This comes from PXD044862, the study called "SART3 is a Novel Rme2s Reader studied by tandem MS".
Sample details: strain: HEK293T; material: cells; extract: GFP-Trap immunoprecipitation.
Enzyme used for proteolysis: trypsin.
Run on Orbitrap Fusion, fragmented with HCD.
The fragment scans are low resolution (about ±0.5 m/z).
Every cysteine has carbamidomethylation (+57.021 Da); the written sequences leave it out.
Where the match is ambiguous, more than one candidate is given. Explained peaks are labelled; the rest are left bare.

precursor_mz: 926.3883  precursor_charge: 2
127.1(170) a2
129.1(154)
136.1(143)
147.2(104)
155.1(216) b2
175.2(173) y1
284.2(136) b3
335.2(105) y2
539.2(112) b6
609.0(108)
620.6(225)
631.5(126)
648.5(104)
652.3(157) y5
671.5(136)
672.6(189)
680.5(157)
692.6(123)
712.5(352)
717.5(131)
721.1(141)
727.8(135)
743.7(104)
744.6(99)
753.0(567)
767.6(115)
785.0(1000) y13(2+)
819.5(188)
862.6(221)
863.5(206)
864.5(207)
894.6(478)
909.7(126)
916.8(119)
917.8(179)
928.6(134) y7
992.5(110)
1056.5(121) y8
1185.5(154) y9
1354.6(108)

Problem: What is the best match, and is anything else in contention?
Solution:
- GPEPSAQEQM[Oxidation]EGM[Oxidation]LCR (very strong, 99%)

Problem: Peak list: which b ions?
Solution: b2, b3 and b6.